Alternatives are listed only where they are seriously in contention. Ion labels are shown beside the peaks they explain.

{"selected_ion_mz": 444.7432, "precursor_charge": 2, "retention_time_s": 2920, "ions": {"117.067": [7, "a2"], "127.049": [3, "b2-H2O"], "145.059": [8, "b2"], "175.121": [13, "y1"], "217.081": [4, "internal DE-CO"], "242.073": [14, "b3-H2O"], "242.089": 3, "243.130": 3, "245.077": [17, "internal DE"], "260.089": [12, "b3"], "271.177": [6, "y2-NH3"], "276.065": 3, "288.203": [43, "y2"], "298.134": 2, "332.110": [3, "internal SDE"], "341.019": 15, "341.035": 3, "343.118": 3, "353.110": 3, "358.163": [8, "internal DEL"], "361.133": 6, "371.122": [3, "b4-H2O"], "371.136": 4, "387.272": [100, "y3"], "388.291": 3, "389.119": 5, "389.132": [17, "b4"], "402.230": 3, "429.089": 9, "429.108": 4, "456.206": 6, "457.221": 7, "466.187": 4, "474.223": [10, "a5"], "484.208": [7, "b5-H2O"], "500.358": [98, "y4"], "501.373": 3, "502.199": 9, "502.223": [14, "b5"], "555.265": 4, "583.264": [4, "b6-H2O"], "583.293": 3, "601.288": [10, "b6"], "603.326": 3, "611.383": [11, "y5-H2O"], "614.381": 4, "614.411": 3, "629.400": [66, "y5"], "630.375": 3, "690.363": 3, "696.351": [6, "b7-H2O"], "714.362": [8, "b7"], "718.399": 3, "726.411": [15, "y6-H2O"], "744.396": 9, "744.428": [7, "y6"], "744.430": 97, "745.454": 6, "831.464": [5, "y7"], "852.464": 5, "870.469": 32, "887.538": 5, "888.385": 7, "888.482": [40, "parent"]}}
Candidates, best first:
1) GSDELVLR	99%
Molecular formula: C37H65N11O14
Mass error: +0.7 ppm
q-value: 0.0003
Measured neutral mass: 887.472 Da
Order not shown by the fragments: none

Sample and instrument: Sample from Fasciola hepatica. The study characterises the protein cargo of extracellular vesicles released in vitro by adult Fasciola hepatica and isolated by a gravity flow dialysis method, comparing it with vesicles from differential centrifugation, and tests their immunomodulatory effects on murine dendritic cells. The deposited data are a shotgun proteomics identification of the gravity-flow vesicles. Sample details: material: extracellular vesicles from excretory-secretory products; time: adult stage, 5 h culture; extract: gravity flow dialysis isolation. The proteins underwent trypsin digestion.